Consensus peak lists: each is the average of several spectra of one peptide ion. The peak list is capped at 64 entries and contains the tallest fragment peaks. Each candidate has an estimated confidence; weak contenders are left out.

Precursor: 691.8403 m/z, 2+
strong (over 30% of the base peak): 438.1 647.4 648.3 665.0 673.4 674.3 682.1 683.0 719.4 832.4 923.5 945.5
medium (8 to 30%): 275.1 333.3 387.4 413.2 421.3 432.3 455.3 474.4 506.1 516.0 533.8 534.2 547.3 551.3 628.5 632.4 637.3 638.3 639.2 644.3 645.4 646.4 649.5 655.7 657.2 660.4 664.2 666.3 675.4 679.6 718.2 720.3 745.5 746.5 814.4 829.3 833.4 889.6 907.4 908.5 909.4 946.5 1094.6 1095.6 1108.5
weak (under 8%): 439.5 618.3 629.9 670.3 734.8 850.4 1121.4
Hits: {"C(+57.02)NYLLATDVASR": 0.99}
Molecular formula: C58H95N17O20S
Intensity explained: 46%
Order taken from the database: C1-N2, S11-R12
Ion assignments: {"275.1": "b2", "333.3": "y3", "432.3": "y4", "438.1": "b3", "534.2": "b4-NH3", "547.3": "y5", "551.3": "b4", "648.3": "y6", "664.2": "b5", "683.0": "precursor-H2O^2+", "718.2": "b6-NH3", "719.4": "y7", "720.3": "y7 isotope", "814.4": "y8-H2O", "832.4": "y8", "833.4": "y8 isotope", "945.5": "y9", "946.5": "y9 isotope", "1108.5": "y10", "1121.4": "b10"}

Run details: The sample was obtained from Schizosaccharomyces pombe. These are CID spectra. Fragments were measured at unit resolution, so match them within 0.5 m/z.